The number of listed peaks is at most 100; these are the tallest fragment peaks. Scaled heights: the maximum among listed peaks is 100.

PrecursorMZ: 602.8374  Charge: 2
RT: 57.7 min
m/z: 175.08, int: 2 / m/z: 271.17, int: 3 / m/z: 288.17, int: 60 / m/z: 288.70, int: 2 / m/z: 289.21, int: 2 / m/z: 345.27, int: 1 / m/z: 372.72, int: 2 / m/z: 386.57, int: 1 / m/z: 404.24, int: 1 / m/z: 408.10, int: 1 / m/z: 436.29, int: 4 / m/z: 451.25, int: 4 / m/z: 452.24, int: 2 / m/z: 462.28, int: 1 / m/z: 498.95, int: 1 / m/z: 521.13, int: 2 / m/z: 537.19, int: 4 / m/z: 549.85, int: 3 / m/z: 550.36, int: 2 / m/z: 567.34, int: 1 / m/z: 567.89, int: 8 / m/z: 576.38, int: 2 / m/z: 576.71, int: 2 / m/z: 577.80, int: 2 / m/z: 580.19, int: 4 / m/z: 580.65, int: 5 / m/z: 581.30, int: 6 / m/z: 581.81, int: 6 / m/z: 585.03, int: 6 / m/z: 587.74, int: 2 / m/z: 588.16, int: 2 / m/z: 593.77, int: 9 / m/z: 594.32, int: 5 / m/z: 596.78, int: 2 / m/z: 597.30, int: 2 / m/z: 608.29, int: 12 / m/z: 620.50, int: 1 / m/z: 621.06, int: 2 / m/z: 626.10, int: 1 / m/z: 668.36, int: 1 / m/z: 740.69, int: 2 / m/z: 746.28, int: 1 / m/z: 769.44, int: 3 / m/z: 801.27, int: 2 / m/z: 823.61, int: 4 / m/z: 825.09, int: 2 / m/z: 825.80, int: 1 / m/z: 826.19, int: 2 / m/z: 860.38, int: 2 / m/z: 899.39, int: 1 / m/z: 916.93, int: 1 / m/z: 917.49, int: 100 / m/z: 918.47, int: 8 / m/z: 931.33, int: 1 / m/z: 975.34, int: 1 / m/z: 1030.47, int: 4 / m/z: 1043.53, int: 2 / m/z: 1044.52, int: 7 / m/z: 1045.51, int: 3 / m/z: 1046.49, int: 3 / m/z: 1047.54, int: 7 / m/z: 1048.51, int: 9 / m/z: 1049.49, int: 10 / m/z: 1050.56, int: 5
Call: [TMTpro]-MTAPPDLR (confident, 98%)
Mods: a TMTpro tag on the N-terminus | Molecular formula: C46[13C]7H90N12[15N]2O15S | Monoisotopic mass: 1203.6606 Da | Backbone bonds with an ion: 5 of 7 | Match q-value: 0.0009 | Residues whose order the peaks leave open: P4-D6
Peaks accounted for:
b6+ 917.49
y2+ 288.17
b3+ 608.29
prec-H2O++ 593.77
b6+ isotope 918.47
b2+ 537.19
b1+ 436.29
b7+ 1030.47
y2-NH3+ 271.17
y7+ 769.44
y1+ 175.08
y5+ 597.30

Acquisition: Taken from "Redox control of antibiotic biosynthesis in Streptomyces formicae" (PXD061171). Sample from Streptomyces formicae. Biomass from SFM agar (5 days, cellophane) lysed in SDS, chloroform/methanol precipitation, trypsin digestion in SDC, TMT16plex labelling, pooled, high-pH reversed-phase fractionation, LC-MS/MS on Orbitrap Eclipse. Conditions of this sample: material: whole-cell biomass; medium: SFM agar; time: 5 days growth. The digest was prepared with trypsin. Setup: Orbitrap Eclipse, CID. The fragment scans are low resolution (about ±0.5 m/z).